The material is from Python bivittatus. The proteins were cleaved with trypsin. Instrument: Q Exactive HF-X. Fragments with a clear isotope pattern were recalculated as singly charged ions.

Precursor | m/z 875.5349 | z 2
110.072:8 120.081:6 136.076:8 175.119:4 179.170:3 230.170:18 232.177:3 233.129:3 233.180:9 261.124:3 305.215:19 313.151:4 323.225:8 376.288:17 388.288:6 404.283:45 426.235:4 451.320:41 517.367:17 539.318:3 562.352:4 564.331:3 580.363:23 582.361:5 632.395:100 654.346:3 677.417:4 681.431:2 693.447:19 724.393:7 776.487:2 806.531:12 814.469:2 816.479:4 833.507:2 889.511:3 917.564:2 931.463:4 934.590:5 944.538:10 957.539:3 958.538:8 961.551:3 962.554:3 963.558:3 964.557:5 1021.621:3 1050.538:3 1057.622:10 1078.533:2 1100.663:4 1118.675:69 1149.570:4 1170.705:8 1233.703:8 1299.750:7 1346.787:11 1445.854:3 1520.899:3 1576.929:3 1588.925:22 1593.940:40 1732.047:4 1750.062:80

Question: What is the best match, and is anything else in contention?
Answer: (tmtpro)-VLDPSQLLEK(tmtpro)
Estimated confidence: 99%

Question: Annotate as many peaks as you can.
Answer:
632.395	b3
1750.062	precursor
1118.675	y7
404.283	b1
451.320	y1
580.363	y2
305.215	cleaved tag
693.447	y3
517.367	b2
376.288	a1
806.531	y4
1346.787	y9
944.538	b6
1057.622	b7
1233.703	y8
1170.705	b8
1299.750	b9
934.590	y5
1100.663	y7-H2O
313.151	internal PSQ
816.479	b5
426.235	internal PSQL
562.352	y2-H2O
1021.621	y6
539.318	internal PSQLL
917.564	y5-NH3

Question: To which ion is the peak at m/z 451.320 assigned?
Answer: The peak at m/z 451.320 is assigned to y1, which represents the last residue (K), charge 1+.

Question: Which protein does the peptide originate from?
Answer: LOW QUALITY PROTEIN: atlastin-3-like (LOC103057625, A0A9F2WL03), residues 281 to 290.

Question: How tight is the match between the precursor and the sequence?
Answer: Calculation gives m/z 875.5339, hence an error of +1.1 ppm.

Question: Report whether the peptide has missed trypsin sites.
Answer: No.